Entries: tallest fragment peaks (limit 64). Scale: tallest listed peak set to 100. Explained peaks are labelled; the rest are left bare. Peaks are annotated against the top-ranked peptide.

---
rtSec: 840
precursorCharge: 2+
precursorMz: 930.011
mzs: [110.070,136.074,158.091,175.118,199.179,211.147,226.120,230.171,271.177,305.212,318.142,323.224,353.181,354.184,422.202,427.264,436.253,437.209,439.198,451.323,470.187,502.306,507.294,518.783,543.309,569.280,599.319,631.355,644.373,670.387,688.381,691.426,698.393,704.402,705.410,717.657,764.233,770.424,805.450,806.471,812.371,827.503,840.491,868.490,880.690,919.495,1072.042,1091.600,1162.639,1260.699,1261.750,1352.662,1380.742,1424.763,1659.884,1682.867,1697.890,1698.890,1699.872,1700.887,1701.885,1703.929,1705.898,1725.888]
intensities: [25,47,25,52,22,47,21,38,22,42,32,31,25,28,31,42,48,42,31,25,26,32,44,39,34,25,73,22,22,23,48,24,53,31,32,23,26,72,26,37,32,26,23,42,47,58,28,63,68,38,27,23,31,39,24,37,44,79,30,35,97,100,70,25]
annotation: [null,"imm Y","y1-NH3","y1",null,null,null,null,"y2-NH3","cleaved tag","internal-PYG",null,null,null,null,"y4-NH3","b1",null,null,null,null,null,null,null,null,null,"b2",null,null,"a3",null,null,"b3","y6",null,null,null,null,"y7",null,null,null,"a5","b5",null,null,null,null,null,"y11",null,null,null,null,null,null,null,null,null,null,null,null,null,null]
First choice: [TMTpro]-MYVAVWTPYGVLR
P(correct): 0.99
Formula: C83[13C]7H136N18[15N]2O20S | Calculated mass: 1858.0136 Da | Explained intensity: 25% | Bond coverage: 7 of 12 | Protein's organism: Homo sapiens | Precursor neutral mass: 1858.007 Da

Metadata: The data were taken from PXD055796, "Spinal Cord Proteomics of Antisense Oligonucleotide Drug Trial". Source organism: Homo sapiens. Sample conditions: run type: fraction series; material: spinal cord tissue; extract: high-pH reversed-phase peptide fraction; fraction: 43. enzyme=trypsin. The instrument was Orbitrap Astral, and the fragmentation method was HCD.